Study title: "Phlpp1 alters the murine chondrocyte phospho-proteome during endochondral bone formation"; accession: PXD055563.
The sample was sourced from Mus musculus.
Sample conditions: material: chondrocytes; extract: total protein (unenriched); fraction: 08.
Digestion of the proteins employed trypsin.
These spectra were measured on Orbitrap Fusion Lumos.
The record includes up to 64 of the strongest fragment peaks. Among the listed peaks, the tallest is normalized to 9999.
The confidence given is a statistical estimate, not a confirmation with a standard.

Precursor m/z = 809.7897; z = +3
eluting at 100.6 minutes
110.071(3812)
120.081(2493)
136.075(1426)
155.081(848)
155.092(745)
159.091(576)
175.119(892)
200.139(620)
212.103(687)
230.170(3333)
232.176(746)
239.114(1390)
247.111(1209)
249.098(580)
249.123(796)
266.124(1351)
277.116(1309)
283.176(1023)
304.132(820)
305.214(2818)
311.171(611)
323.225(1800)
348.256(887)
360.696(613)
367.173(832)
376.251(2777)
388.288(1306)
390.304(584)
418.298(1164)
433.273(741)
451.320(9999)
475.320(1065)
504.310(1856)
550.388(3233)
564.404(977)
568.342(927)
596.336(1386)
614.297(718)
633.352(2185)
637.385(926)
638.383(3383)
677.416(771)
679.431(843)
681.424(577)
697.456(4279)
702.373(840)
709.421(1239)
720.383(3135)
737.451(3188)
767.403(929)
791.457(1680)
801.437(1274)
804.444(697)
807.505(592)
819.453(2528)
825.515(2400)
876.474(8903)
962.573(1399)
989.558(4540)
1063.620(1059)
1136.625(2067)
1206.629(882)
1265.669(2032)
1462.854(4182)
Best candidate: [TMTpro]-AQESVGIFEVTHQFVK[TMTpro], probability 0.99
Mods: a TMTpro tag on the N-terminus and a TMTpro tag on K16; Formula: C99[13C]14H177N23[15N]4O31; Calculated mass: 2426.3455 Da; Precursor mass error: +0.7 ppm; Protein's organism: Mus musculus; Residues whose order the peaks leave open: none
Matched peaks:
451.320: y1+
550.388: y2+
697.456: y3+
825.515: y4+
962.573: y5+
1063.620: y6+
376.251: b1+
504.310: b2+
633.352: b3+
720.383: b4+
819.453: b5+
876.474: b6+
989.558: b7+
1136.625: b8+
1265.669: b9+
807.505: y4-H2O+
702.373: b4-H2O+
801.437: b5-H2O+
348.256: a1+
791.457: a5+
239.114: int TH
249.123: int FE-CO
266.124: int HQ
277.116: int FE
367.173: int THQ
110.071: immonium H
120.081: immonium F
305.214: intact tag